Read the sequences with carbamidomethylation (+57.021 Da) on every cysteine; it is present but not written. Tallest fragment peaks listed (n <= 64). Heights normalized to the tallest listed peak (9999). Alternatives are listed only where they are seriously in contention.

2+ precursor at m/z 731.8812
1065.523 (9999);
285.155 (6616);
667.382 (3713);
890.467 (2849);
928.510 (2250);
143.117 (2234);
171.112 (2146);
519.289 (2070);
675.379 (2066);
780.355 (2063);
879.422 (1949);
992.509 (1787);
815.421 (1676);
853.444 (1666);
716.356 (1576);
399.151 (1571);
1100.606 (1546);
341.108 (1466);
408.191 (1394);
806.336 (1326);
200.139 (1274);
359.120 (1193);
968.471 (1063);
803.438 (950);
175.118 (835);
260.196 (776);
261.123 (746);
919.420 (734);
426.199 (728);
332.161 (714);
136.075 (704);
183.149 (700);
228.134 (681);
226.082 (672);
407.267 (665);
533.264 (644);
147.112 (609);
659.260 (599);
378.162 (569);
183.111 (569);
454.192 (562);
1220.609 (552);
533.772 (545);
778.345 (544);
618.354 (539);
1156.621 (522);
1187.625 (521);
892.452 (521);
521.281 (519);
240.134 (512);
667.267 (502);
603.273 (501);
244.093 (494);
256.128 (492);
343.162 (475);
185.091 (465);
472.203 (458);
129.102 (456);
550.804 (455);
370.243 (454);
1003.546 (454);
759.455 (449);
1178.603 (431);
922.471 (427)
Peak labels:
- 1065.52: y9
- 285.16: b3
- 667.38: y5
- 143.12: a2
- 171.11: b2
- 853.44: y7
- 399.15: int PDGE
- 408.19: int PYF
- 968.47: y8
- 260.20: y2
- 136.08: immonium Y
- 407.27: y3
- 533.26: y9++
- 147.11: y1
- 129.10: y1-H2O
- 1178.60: y10
Peptide: GLNLPDGEPYFLK (prob. 0.99)
Precursor mass error: -1.7 ppm | Matched intensity: 44% | Bond coverage: 9 of 12 | Source protein: Importin beta-like protein KAP122 (KAP122, P32767) | Taxon: Saccharomyces cerevisiae

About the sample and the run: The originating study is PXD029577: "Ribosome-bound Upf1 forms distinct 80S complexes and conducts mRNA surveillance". The sample was sourced from Saccharomyces cerevisiae. Conditions of this sample: method: Orbitrap Fusion Lumos, C-terminal FLAG tag dataset. Proteins were subjected to digestion with trypsin.